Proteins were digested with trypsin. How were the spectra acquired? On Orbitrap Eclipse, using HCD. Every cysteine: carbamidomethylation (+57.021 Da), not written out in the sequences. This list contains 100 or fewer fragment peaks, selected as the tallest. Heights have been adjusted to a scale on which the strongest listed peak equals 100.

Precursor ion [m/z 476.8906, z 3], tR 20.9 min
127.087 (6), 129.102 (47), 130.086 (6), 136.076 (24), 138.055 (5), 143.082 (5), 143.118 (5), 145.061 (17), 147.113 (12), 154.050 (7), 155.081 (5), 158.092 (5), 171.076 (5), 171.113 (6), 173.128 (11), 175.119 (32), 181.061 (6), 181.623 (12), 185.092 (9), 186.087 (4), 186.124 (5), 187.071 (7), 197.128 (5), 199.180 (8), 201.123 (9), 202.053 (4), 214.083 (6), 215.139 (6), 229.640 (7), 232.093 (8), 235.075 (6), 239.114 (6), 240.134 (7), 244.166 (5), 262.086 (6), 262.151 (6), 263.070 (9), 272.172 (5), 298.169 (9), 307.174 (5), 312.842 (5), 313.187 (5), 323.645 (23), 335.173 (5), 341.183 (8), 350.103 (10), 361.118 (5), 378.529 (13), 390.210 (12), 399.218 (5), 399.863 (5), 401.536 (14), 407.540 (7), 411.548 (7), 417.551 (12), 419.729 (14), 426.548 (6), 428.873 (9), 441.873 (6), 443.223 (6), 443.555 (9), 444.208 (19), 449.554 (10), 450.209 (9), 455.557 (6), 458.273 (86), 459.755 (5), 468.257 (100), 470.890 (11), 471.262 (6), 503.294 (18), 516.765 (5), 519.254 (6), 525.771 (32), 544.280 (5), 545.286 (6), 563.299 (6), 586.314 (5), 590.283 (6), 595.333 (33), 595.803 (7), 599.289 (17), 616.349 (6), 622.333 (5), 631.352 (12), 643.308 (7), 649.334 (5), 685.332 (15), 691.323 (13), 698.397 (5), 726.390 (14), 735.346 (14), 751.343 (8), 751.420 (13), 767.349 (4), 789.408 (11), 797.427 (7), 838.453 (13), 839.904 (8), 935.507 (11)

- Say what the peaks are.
  y(1) +R	175.119
y(4) +PSV	458.273
y(4)^2	229.640
y(5) +H	595.333
y(5)^2	298.169
y(7) +GV	751.420
y(8) +S	838.453
y(8)^2	419.729
y(9) +P	935.507
y(9)^2	468.257
y(10)^2 +D	525.771
y(11)^2 +M[+15.9949]	599.289
y(11)^3	399.863
y(12)^3 +S	428.873
b(2) +SG	145.061
b(3) +S	232.093
y(1)-17	158.092
y(10)-18^2	516.765
y(11)-18^2	590.283
b(3)-18	214.083
b(4)-18	361.118
precursor-64^3	455.557
precursor-18^3	470.890
internal-PSGV	341.183
internal-SM[+15.9949]D	350.103

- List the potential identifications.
  SGSM[+15.9949]DPSGVHPSVR
Match confidence: almost certain
Competing matches: nothing close
Looks chimeric with: LNRPSSAAQLQSR [z=3] - y(2) 262.151, y(3) 390.210, y(4) 503.294, y(5) 631.352, b(7) 726.390, b(8) 797.427